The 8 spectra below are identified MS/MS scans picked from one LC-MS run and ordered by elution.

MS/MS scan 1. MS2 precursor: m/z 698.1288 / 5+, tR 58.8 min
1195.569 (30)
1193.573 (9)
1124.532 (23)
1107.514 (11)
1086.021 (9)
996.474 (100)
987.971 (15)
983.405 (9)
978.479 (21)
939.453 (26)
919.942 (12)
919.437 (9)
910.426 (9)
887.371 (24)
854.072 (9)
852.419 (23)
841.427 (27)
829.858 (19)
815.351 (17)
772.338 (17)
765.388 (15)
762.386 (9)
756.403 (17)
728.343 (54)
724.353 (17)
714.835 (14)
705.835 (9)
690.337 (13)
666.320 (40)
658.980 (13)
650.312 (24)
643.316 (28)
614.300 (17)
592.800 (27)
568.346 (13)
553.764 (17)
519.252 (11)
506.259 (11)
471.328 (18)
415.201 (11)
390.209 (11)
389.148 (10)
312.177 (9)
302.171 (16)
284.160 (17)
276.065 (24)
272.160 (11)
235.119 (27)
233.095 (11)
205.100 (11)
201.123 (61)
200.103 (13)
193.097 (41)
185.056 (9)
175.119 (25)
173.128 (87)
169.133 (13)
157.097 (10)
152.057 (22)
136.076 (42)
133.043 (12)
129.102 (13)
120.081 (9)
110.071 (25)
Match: GYPHLC[+57.0215]SIC[+57.0215]DLPVHSNKEWSQHINGASHSR [very likely, 90%]
Peaks accounted for:
1195.569 (30) [n/a]
1193.573 (9) [y11+]
1124.532 (23) [n/a]
1107.514 (11) [n/a]
1086.021 (9) [y19++]
996.474 (100) [n/a]
987.971 (15) [y17++]
983.405 (9) [n/a]
978.479 (21) [y9+]
939.453 (26) [n/a]
919.942 (12) [y16++ iso1]
919.437 (9) [y16++]
910.426 (9) [b8-H2O+]
887.371 (24) [n/a]
854.072 (9) [n/a]
852.419 (23) [n/a]
841.427 (27) [y8+]
829.858 (19) [n/a]
815.351 (17) [b7+]
772.338 (17) [n/a]
765.388 (15) [n/a]
762.386 (9) [n/a]
756.403 (17) [n/a]
728.343 (54) [y7+]
724.353 (17) [y19+++]
714.835 (14) [n/a]
705.835 (9) [n/a]
690.337 (13) [y12++]
666.320 (40) [n/a]
658.980 (13) [y17+++]
650.312 (24) [n/a]
643.316 (28) [n/a]
614.300 (17) [y6+]
592.800 (27) [n/a]
568.346 (13) [n/a]
553.764 (17) [n/a]
519.252 (11) [n/a]
506.259 (11) [n/a]
471.328 (18) [n/a]
415.201 (11) [n/a]
390.209 (11) [n/a]
389.148 (10) [internal IC[+57.0215]D]
312.177 (9) [n/a]
302.171 (16) [n/a]
284.160 (17) [n/a]
276.065 (24) [n/a]
272.160 (11) [n/a]
235.119 (27) [n/a]
233.095 (11) [n/a]
205.100 (11) [n/a]
201.123 (61) [n/a]
200.103 (13) [n/a]
193.097 (41) [a2+]
185.056 (9) [n/a]
175.119 (25) [y1+]
173.128 (87) [n/a]
169.133 (13) [n/a]
157.097 (10) [n/a]
152.057 (22) [n/a]
136.076 (42) [Imm-Y]
133.043 (12) [Imm-C(cam)]
129.102 (13) [n/a]
120.081 (9) [n/a]
110.071 (25) [Imm-H]

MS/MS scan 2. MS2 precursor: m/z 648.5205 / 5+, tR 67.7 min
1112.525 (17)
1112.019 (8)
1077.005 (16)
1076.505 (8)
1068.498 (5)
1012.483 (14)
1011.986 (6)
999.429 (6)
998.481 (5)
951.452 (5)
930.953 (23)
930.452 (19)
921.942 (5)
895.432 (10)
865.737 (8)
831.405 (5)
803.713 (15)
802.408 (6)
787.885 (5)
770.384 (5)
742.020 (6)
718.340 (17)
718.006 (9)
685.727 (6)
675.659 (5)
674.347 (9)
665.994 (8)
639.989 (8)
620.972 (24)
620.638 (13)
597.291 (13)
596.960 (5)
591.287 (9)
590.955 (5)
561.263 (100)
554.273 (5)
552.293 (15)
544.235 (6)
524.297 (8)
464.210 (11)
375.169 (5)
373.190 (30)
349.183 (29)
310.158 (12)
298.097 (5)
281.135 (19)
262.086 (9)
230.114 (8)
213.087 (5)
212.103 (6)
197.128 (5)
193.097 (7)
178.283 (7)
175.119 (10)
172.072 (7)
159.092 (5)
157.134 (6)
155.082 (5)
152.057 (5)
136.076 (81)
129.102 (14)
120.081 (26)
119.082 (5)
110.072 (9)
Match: TC[+57.0215]IFKHHLDLGHNSQAYEALTQIPDSSR [near certain, 99%]
Peaks accounted for:
1112.525 (17) [b19++ iso1]
1112.019 (8) [b19++]
1077.005 (16) [b18++ iso1]
1076.505 (8) [b18++]
1068.498 (5) [n/a]
1012.483 (14) [b17++ iso1]
1011.986 (6) [b17++]
999.429 (6) [n/a]
998.481 (5) [n/a]
951.452 (5) [n/a]
930.953 (23) [b16++ iso1]
930.452 (19) [b16++]
921.942 (5) [b16-NH3++]
895.432 (10) [n/a]
865.737 (8) [n/a]
831.405 (5) [n/a]
803.713 (15) [n/a]
802.408 (6) [y7+]
787.885 (5) [n/a]
770.384 (5) [n/a]
742.020 (6) [n/a]
718.340 (17) [b18+++ iso1]
718.006 (9) [b18+++]
685.727 (6) [n/a]
675.659 (5) [n/a]
674.347 (9) [y6+]
665.994 (8) [n/a]
639.989 (8) [n/a]
620.972 (24) [b16+++ iso1]
620.638 (13) [b16+++]
597.291 (13) [n/a]
596.960 (5) [b15+++]
591.287 (9) [n/a]
590.955 (5) [n/a]
561.263 (100) [y5+]
554.273 (5) [b14+++]
552.293 (15) [n/a]
544.235 (6) [y5-NH3+]
524.297 (8) [n/a]
464.210 (11) [y4+]
375.169 (5) [b3+]
373.190 (30) [n/a]
349.183 (29) [y3+]
310.158 (12) [n/a]
298.097 (5) [n/a]
281.135 (19) [y5++]
262.086 (9) [b2+]
230.114 (8) [internal TQ]
213.087 (5) [internal PD]
212.103 (6) [internal TQ-H2O]
197.128 (5) [n/a]
193.097 (7) [n/a]
178.283 (7) [n/a]
175.119 (10) [y1+]
172.072 (7) [n/a]
159.092 (5) [n/a]
157.134 (6) [n/a]
155.082 (5) [n/a]
152.057 (5) [n/a]
136.076 (81) [Imm-Y]
129.102 (14) [n/a]
120.081 (26) [Imm-F]
119.082 (5) [n/a]
110.072 (9) [Imm-H]

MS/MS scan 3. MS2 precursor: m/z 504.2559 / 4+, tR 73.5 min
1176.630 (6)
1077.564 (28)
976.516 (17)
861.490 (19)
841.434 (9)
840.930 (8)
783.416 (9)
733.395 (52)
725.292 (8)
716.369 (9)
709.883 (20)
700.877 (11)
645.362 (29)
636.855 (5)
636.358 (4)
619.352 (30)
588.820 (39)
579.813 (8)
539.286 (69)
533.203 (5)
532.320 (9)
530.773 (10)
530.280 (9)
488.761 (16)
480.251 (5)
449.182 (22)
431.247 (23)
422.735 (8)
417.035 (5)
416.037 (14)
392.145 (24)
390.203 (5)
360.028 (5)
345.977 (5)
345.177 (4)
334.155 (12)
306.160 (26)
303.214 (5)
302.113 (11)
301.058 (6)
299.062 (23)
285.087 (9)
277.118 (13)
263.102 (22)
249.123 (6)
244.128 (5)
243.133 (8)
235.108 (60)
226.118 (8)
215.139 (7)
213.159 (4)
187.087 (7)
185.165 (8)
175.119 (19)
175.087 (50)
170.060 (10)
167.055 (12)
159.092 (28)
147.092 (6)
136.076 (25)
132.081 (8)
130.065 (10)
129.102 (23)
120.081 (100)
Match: FWDFELVTDKNSTQKR [near certain, 99%]
Peaks accounted for:
1176.630 (6) [y10+]
1077.564 (28) [y9+]
976.516 (17) [y8+]
861.490 (19) [y7+]
841.434 (9) [y14++ iso1]
840.930 (8) [y14++]
783.416 (9) [y13++]
733.395 (52) [y6+]
725.292 (8) [b5+]
716.369 (9) [y6-NH3+]
709.883 (20) [y12++]
700.877 (11) [y12-H2O++]
645.362 (29) [y11++]
636.855 (5) [y11-NH3++]
636.358 (4) [y11-H2O++]
619.352 (30) [y5+]
588.820 (39) [y10++]
579.813 (8) [y10-H2O++]
539.286 (69) [y9++]
533.203 (5) [n/a]
532.320 (9) [y4+]
530.773 (10) [y9-NH3++]
530.280 (9) [y9-H2O++]
488.761 (16) [y8++]
480.251 (5) [y8-NH3++]
449.182 (22) [b3+]
431.247 (23) [y7++]
422.735 (8) [y7-NH3++]
417.035 (5) [n/a]
416.037 (14) [n/a]
392.145 (24) [internal DFE]
390.203 (5) [internal FEL]
360.028 (5) [n/a]
345.977 (5) [n/a]
345.177 (4) [internal TDK]
334.155 (12) [b2+]
306.160 (26) [a2+]
303.214 (5) [y2+]
302.113 (11) [internal WD]
301.058 (6) [n/a]
299.062 (23) [n/a]
285.087 (9) [n/a]
277.118 (13) [internal FE]
263.102 (22) [internal DF]
249.123 (6) [internal FE-CO]
244.128 (5) [internal DK]
243.133 (8) [internal EL]
235.108 (60) [internal DF-CO]
226.118 (8) [n/a]
215.139 (7) [internal EL-CO]
213.159 (4) [internal LV]
187.087 (7) [n/a]
185.165 (8) [internal LV-CO]
175.119 (19) [y1+]
175.087 (50) [n/a]
170.060 (10) [n/a]
167.055 (12) [n/a]
159.092 (28) [Imm-W]
147.092 (6) [n/a]
136.076 (25) [n/a]
132.081 (8) [n/a]
130.065 (10) [n/a]
129.102 (23) [n/a]
120.081 (100) [Imm-F]

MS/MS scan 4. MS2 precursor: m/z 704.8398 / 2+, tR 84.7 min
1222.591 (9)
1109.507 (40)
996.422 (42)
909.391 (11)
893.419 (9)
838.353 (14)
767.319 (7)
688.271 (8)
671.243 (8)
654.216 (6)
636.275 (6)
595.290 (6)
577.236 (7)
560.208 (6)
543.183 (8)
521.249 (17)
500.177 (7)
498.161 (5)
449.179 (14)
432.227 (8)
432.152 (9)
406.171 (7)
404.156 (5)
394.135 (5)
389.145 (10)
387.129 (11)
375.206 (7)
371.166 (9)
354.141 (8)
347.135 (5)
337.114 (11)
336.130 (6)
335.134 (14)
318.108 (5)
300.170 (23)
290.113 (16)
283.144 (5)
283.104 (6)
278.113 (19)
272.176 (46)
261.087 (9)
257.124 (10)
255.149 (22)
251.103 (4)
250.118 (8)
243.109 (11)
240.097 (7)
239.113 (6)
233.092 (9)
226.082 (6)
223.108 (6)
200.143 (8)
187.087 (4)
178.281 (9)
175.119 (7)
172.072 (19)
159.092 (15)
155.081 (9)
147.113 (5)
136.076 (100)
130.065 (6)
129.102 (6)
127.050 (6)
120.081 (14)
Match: WLISAAMDC[+57.0215]SVR [near certain, 99%]
Peaks accounted for:
1222.591 (9) [y11+]
1109.507 (40) [y10+]
996.422 (42) [y9+]
909.391 (11) [y8+]
893.419 (9) [n/a]
838.353 (14) [y7+]
767.319 (7) [y6+]
688.271 (8) [n/a]
671.243 (8) [n/a]
654.216 (6) [n/a]
636.275 (6) [y5+]
595.290 (6) [n/a]
577.236 (7) [n/a]
560.208 (6) [n/a]
543.183 (8) [n/a]
521.249 (17) [y4+]
500.177 (7) [n/a]
498.161 (5) [n/a]
449.179 (14) [n/a]
432.227 (8) [n/a]
432.152 (9) [n/a]
406.171 (7) [n/a]
404.156 (5) [n/a]
394.135 (5) [n/a]
389.145 (10) [n/a]
387.129 (11) [n/a]
375.206 (7) [n/a]
371.166 (9) [n/a]
354.141 (8) [n/a]
347.135 (5) [n/a]
337.114 (11) [n/a]
336.130 (6) [n/a]
335.134 (14) [n/a]
318.108 (5) [n/a]
300.170 (23) [b2+]
290.113 (16) [n/a]
283.144 (5) [n/a]
283.104 (6) [n/a]
278.113 (19) [n/a]
272.176 (46) [a2+]
261.087 (9) [n/a]
257.124 (10) [n/a]
255.149 (22) [n/a]
251.103 (4) [n/a]
250.118 (8) [n/a]
243.109 (11) [n/a]
240.097 (7) [n/a]
239.113 (6) [n/a]
233.092 (9) [n/a]
226.082 (6) [n/a]
223.108 (6) [n/a]
200.143 (8) [n/a]
187.087 (4) [n/a]
178.281 (9) [n/a]
175.119 (7) [y1+]
172.072 (19) [n/a]
159.092 (15) [Imm-W]
155.081 (9) [n/a]
147.113 (5) [n/a]
136.076 (100) [n/a]
130.065 (6) [n/a]
129.102 (6) [n/a]
127.050 (6) [n/a]
120.081 (14) [n/a]

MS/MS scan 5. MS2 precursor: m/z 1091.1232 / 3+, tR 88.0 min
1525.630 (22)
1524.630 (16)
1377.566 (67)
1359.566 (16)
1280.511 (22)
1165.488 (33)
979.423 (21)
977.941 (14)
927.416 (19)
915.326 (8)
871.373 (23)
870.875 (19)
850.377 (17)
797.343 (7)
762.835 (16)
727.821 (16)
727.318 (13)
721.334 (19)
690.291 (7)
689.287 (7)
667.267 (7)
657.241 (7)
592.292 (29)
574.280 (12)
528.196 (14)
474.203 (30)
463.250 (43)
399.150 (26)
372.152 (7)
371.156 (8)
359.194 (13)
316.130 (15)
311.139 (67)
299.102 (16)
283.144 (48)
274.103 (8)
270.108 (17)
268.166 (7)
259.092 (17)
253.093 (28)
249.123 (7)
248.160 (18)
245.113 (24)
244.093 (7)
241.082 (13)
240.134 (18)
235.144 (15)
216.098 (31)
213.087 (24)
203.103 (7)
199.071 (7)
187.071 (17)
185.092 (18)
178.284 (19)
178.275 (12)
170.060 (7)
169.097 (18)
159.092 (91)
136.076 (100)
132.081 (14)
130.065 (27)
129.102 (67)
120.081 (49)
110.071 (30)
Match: YFYVNEQSGESQWEFPDGEEEEESQTK [very likely, 90%]
Peaks accounted for:
1525.630 (22) [y13+ iso1]
1524.630 (16) [y13+]
1377.566 (67) [y12+]
1359.566 (16) [y12-H2O+]
1280.511 (22) [y11+]
1165.488 (33) [y10+]
979.423 (21) [y8+]
977.941 (14) [n/a]
927.416 (19) [n/a]
915.326 (8) [n/a]
871.373 (23) [n/a]
870.875 (19) [n/a]
850.377 (17) [y7+]
797.343 (7) [n/a]
762.835 (16) [n/a]
727.821 (16) [n/a]
727.318 (13) [n/a]
721.334 (19) [y6+]
690.291 (7) [n/a]
689.287 (7) [y12++]
667.267 (7) [n/a]
657.241 (7) [n/a]
592.292 (29) [y5+]
574.280 (12) [y5-H2O+]
528.196 (14) [internal PDGEE]
474.203 (30) [b3+]
463.250 (43) [y4+]
399.150 (26) [internal PDGE]
372.152 (7) [internal NEQ]
371.156 (8) [n/a]
359.194 (13) [y3-NH3+]
316.130 (15) [internal WE]
311.139 (67) [b2+]
299.102 (16) [n/a]
283.144 (48) [a2+]
274.103 (8) [internal SGE]
270.108 (17) [internal PDG]
268.166 (7) [n/a]
259.092 (17) [internal EE]
253.093 (28) [n/a]
249.123 (7) [n/a]
248.160 (18) [y2+]
245.113 (24) [n/a]
244.093 (7) [internal NE]
241.082 (13) [internal EE-H2O]
240.134 (18) [n/a]
235.144 (15) [n/a]
216.098 (31) [internal QS]
213.087 (24) [internal PD]
203.103 (7) [n/a]
199.071 (7) [n/a]
187.071 (17) [internal GE]
185.092 (18) [internal PD-CO]
178.284 (19) [n/a]
178.275 (12) [n/a]
170.060 (7) [n/a]
169.097 (18) [n/a]
159.092 (91) [Imm-W]
136.076 (100) [Imm-Y]
132.081 (14) [n/a]
130.065 (27) [n/a]
129.102 (67) [y1-H2O+]
120.081 (49) [Imm-F]
110.071 (30) [n/a]

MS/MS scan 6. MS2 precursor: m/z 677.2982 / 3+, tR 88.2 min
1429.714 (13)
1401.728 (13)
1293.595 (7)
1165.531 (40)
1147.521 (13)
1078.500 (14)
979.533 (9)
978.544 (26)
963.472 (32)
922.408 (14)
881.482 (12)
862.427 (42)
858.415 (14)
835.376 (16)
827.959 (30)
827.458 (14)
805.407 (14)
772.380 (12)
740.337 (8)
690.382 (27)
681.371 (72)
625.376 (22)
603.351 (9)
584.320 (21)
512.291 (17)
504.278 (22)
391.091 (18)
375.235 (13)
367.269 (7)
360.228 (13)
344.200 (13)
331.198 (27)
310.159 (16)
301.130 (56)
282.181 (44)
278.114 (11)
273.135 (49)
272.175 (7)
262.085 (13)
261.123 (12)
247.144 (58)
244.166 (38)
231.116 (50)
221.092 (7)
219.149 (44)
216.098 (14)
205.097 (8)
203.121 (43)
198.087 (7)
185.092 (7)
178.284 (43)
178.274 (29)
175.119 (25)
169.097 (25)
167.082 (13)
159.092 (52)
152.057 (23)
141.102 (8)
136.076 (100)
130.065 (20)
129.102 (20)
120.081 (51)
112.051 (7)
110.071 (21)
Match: VFIWTC[+57.0215]DDASGNM[+15.9949]WSPK [very likely, 90%]
Peaks accounted for:
1429.714 (13) [n/a]
1401.728 (13) [n/a]
1293.595 (7) [n/a]
1165.531 (40) [n/a]
1147.521 (13) [n/a]
1078.500 (14) [n/a]
979.533 (9) [n/a]
978.544 (26) [n/a]
963.472 (32) [n/a]
922.408 (14) [b7+]
881.482 (12) [n/a]
862.427 (42) [n/a]
858.415 (14) [y8-CH4SO+]
835.376 (16) [y7+]
827.959 (30) [n/a]
827.458 (14) [n/a]
805.407 (14) [n/a]
772.380 (12) [n/a]
740.337 (8) [n/a]
690.382 (27) [n/a]
681.371 (72) [n/a]
625.376 (22) [n/a]
603.351 (9) [n/a]
584.320 (21) [n/a]
512.291 (17) [n/a]
504.278 (22) [n/a]
391.091 (18) [internal C[+57.0215]DD]
375.235 (13) [n/a]
367.269 (7) [n/a]
360.228 (13) [b3+]
344.200 (13) [n/a]
331.198 (27) [y3+]
310.159 (16) [n/a]
301.130 (56) [n/a]
282.181 (44) [n/a]
278.114 (11) [n/a]
273.135 (49) [n/a]
272.175 (7) [n/a]
262.085 (13) [n/a]
261.123 (12) [n/a]
247.144 (58) [b2+]
244.166 (38) [y2+]
231.116 (50) [n/a]
221.092 (7) [n/a]
219.149 (44) [a2+]
216.098 (14) [internal ASG]
205.097 (8) [n/a]
203.121 (43) [n/a]
198.087 (7) [internal ASG-H2O]
185.092 (7) [n/a]
178.284 (43) [n/a]
178.274 (29) [n/a]
175.119 (25) [n/a]
169.097 (25) [n/a]
167.082 (13) [n/a]
159.092 (52) [Imm-W]
152.057 (23) [n/a]
141.102 (8) [n/a]
136.076 (100) [n/a]
130.065 (20) [n/a]
129.102 (20) [y1-H2O+]
120.081 (51) [Imm-F]
112.051 (7) [n/a]
110.071 (21) [n/a]

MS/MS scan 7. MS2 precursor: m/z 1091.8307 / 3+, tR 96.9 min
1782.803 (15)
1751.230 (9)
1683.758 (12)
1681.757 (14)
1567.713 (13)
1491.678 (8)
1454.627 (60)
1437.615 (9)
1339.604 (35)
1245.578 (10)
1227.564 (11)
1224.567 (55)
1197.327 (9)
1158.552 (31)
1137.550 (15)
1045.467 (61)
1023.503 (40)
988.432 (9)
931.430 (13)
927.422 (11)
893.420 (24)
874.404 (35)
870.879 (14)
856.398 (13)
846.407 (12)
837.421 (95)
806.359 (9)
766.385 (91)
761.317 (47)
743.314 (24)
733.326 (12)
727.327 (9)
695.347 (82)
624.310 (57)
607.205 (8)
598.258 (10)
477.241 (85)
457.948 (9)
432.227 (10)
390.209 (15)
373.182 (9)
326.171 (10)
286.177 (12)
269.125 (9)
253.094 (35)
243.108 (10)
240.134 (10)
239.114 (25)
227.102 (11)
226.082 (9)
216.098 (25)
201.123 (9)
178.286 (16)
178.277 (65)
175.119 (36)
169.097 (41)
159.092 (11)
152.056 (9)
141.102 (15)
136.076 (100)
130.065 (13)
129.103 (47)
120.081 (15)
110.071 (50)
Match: HTQSSGYLGNLSM[+15.9949]VTNLDDSNWAAAFSSQR [near certain, 99%]
Peaks accounted for:
1782.803 (15) [y16+]
1751.230 (9) [n/a]
1683.758 (12) [n/a]
1681.757 (14) [y15+]
1567.713 (13) [y14+]
1491.678 (8) [b14+]
1454.627 (60) [y13+]
1437.615 (9) [n/a]
1339.604 (35) [y12+]
1245.578 (10) [b12+]
1227.564 (11) [b12-H2O+]
1224.567 (55) [y11+]
1197.327 (9) [n/a]
1158.552 (31) [b11+]
1137.550 (15) [y10+]
1045.467 (61) [b10+]
1023.503 (40) [y9+]
988.432 (9) [n/a]
931.430 (13) [b9+]
927.422 (11) [n/a]
893.420 (24) [n/a]
874.404 (35) [b8+]
870.879 (14) [n/a]
856.398 (13) [b8-H2O+]
846.407 (12) [a8+]
837.421 (95) [y8+]
806.359 (9) [n/a]
766.385 (91) [y7+]
761.317 (47) [b7+]
743.314 (24) [b7-H2O+]
733.326 (12) [a7+]
727.327 (9) [n/a]
695.347 (82) [y6+]
624.310 (57) [y5+]
607.205 (8) [n/a]
598.258 (10) [b6+]
477.241 (85) [y4+]
457.948 (9) [n/a]
432.227 (10) [n/a]
390.209 (15) [y3+]
373.182 (9) [y3-NH3+]
326.171 (10) [n/a]
286.177 (12) [n/a]
269.125 (9) [n/a]
253.094 (35) [n/a]
243.108 (10) [n/a]
240.134 (10) [n/a]
239.114 (25) [b2+]
227.102 (11) [n/a]
226.082 (9) [n/a]
216.098 (25) [internal QS]
201.123 (9) [internal LS]
178.286 (16) [n/a]
178.277 (65) [n/a]
175.119 (36) [y1+]
169.097 (41) [n/a]
159.092 (11) [Imm-W]
152.056 (9) [n/a]
141.102 (15) [n/a]
136.076 (100) [Imm-Y]
130.065 (13) [n/a]
129.103 (47) [n/a]
120.081 (15) [Imm-F]
110.071 (50) [Imm-H]

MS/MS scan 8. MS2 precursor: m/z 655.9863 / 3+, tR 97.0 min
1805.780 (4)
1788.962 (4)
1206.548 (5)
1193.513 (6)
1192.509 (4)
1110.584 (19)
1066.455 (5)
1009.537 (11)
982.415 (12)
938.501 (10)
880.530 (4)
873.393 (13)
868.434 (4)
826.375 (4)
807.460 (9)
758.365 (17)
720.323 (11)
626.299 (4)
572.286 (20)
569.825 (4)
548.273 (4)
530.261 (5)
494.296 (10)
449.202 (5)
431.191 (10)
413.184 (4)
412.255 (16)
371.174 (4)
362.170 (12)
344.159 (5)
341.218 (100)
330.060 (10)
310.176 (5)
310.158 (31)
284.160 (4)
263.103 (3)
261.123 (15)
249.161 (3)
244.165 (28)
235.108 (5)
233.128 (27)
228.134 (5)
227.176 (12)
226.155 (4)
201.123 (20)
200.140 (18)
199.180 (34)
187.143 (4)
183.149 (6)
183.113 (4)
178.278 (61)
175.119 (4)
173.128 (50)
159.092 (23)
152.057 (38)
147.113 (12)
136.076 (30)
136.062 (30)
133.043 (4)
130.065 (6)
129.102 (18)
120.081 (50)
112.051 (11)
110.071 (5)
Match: LIPYTSVGDFDWC[+57.0215]APPK [near certain, 99%]
Peaks accounted for:
1805.780 (4) [n/a]
1788.962 (4) [n/a]
1206.548 (5) [n/a]
1193.513 (6) [n/a]
1192.509 (4) [y10+]
1110.584 (19) [n/a]
1066.455 (5) [n/a]
1009.537 (11) [n/a]
982.415 (12) [n/a]
938.501 (10) [n/a]
880.530 (4) [n/a]
873.393 (13) [y7+]
868.434 (4) [n/a]
826.375 (4) [n/a]
807.460 (9) [n/a]
758.365 (17) [y6+]
720.323 (11) [n/a]
626.299 (4) [n/a]
572.286 (20) [y5+]
569.825 (4) [n/a]
548.273 (4) [internal PYTSV]
530.261 (5) [n/a]
494.296 (10) [n/a]
449.202 (5) [internal PYTS]
431.191 (10) [n/a]
413.184 (4) [n/a]
412.255 (16) [y4+]
371.174 (4) [y6-NH3++]
362.170 (12) [internal PYT]
344.159 (5) [internal PYT-H2O]
341.218 (100) [y3+]
330.060 (10) [n/a]
310.176 (5) [n/a]
310.158 (31) [n/a]
284.160 (4) [n/a]
263.103 (3) [n/a]
261.123 (15) [n/a]
249.161 (3) [n/a]
244.165 (28) [y2+]
235.108 (5) [n/a]
233.128 (27) [n/a]
228.134 (5) [n/a]
227.176 (12) [b2+]
226.155 (4) [y2-H2O+]
201.123 (20) [n/a]
200.140 (18) [n/a]
199.180 (34) [a2+]
187.143 (4) [n/a]
183.149 (6) [n/a]
183.113 (4) [n/a]
178.278 (61) [n/a]
175.119 (4) [n/a]
173.128 (50) [n/a]
159.092 (23) [Imm-W]
152.057 (38) [n/a]
147.113 (12) [y1+]
136.076 (30) [Imm-Y]
136.062 (30) [n/a]
133.043 (4) [Imm-C(cam)]
130.065 (6) [n/a]
129.102 (18) [y1-H2O+]
120.081 (50) [Imm-F]
112.051 (11) [n/a]
110.071 (5) [n/a]

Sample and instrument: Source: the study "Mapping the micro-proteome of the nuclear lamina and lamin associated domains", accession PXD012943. The sample is from Mus musculus. enzyme=trypsin. For these measurements the instrument was LTQ Orbitrap and fragmentation was done by HCD.